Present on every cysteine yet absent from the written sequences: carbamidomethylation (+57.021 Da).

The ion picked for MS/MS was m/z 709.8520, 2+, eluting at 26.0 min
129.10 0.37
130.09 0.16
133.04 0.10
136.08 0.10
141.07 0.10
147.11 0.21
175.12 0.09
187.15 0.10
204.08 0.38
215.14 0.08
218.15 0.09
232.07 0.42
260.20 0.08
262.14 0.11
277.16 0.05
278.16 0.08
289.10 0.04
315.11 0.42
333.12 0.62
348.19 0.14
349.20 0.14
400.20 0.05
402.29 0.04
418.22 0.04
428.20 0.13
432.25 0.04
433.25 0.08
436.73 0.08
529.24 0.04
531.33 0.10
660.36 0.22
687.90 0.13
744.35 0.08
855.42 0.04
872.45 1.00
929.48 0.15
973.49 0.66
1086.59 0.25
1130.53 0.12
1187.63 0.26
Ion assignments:
  147.11 y1
  402.29 y3
  531.33 y4
  660.36 y5
  872.45 y7
  436.73 y7++
  973.49 y8
  1086.59 y9
  1187.63 y10
  232.07 b2
  333.12 b3
  129.10 y1-H2O
  130.09 y1-NH3
  855.42 y7-NH3
  315.11 b3-H2O
  428.20 b4-H2O
  529.24 b5-H2O
  133.04 a1
  204.08 a2
  187.15 internal TI-CO
  215.14 internal TI
Proposed sequence: CATITPDEERVK
Certainty: 0.99
Mods: only the fixed ones; Chemical formula: C58H99N17O22S; Theoretical neutral mass: 1417.6871 Da; Mass error: +1.6 ppm; Intensity explained: 77%; Cleavages seen: 8 of 11; From protein: Isocitrate dehydrogenase [NADP] (DPMN_020982, A0A9D4NM55); Protein positions: 111-122; Order taken from the database: C1-A2, P6-D7, R10-V11

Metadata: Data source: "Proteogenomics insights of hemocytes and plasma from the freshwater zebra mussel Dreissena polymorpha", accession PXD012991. Sample source (organism): Dreissena polymorpha. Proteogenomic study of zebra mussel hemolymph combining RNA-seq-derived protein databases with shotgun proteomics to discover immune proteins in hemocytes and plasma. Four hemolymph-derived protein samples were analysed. Protein cleavage by trypsin. Data were collected on Q Exactive.